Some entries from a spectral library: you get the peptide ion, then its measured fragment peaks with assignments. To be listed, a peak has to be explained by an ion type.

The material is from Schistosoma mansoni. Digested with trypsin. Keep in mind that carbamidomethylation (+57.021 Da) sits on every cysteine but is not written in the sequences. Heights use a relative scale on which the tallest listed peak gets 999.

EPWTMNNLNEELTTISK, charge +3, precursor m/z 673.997
147.1130 (259) (y1), 159.0917 (724) (imm(W)), 209.0929 (246) (b2-18), 234.1450 (708) (y2), 347.2303 (391) (y3), 395.1723 (414) (b3-18), 448.2774 (565) (y4), 486.2231 (173) (int. LNEE), 496.2208 (543) (b4-18), 549.3262 (719) (y5),
662.4067 (999) (y6), 759.3162 (240) (b6), 791.4575 (357) (y7), 873.3517 (304) (b7), 920.4948 (552) (y8), 1017.5088 (156) (y9-17), 1034.5330 (688) (y9)
Certainty: 0.99

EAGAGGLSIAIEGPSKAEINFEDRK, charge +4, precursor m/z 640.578
183.0766 (383) (b2-18), 183.1131 (59) (int. LS-18), 185.1284 (140) (int. IA), 201.0874 (63) (b2), 201.1237 (258) (int. LS), 215.1393 (92) (int. IE-28), 228.1346 (91) (int. IN), 240.0984 (74) (b3-18), 242.1140 (62) (int. GPS), 243.1344 (55) (int. IE),
254.1501 (68) (int. SIA-18), 258.1452 (80) (int. GLS), 272.1604 (194) (int. SIA), 303.2142 (281) (y2), 311.1351 (253) (b4-18), 313.1868 (106) (int. PSK), 315.1669 (83) (int. GGLS), 368.1562 (266) (b5-18), 370.2087 (93) (int. GPSK), 418.2414 (129) (y3),
425.1778 (286) (b6-18), 538.2636 (82) (b7-18), 547.2834 (116) (y4), 625.2885 (113) (b8-18), 694.3500 (280) (y5), 737.3630 (96) (y13-17^2), 738.3785 (82) (b9-18), 746.3827 (65) (b17-18^2), 808.3921 (500) (y6), 921.4778 (288) (y7),
1050.5247 (425) (y8), 1121.5581 (999) (y9), 1249.6442 (97) (y10), 1336.6838 (147) (y11), 1433.7341 (257) (y12), 1490.7545 (677) (y13), 1601.7914 (340) (y14-18), 1619.7871 (606) (y14), 1732.8856 (338) (y15), 1786.9008 (57) (y16-17),
1803.9258 (884) (y16), 2004.0367 (289) (y18)
Certainty: 0.90